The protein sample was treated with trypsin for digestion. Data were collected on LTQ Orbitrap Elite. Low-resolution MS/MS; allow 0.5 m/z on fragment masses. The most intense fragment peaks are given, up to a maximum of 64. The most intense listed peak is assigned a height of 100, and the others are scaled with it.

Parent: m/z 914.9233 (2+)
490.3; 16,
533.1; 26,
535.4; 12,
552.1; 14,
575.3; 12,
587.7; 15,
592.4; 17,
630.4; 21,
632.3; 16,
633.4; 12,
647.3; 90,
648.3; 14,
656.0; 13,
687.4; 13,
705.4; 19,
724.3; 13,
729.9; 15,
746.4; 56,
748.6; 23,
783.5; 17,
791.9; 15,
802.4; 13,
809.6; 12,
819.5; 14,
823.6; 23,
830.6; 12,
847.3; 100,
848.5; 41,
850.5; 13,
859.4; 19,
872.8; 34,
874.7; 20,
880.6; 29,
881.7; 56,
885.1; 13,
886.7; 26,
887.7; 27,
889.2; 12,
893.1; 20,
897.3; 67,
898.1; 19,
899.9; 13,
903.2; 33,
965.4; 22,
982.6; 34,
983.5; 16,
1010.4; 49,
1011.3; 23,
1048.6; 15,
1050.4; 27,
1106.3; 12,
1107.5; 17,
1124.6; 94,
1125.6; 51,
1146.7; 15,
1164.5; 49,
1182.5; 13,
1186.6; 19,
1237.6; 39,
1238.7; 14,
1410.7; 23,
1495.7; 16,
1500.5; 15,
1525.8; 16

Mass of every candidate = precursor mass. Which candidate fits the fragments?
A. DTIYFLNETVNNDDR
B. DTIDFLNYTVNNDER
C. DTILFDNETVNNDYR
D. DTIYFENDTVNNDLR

B, sequence DTIDFLNYTVNNDER.

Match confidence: high, 99%
Fragment matches: 592.4 -> b5+, 647.3 -> y5+, 648.3 -> y5+ iso1, 687.4 -> b6-H2O+, 705.4 -> b6+, 746.4 -> y6+, 802.4 -> b7-NH3+, 819.5 -> b7+, 847.3 -> y7+, 848.5 -> y7+ iso1, 965.4 -> b8-NH3+, 982.6 -> b8+, 983.5 -> b8+ iso1, 1010.4 -> y8+, 1011.3 -> y8+ iso1, 1107.5 -> y9-NH3+, 1124.6 -> y9+, 1125.6 -> y9+ iso1, 1164.5 -> b10-H2O+, 1182.5 -> b10+, 1237.6 -> y10+, 1238.7 -> y10+ iso1, 1410.7 -> b12+, 1525.8 -> b13+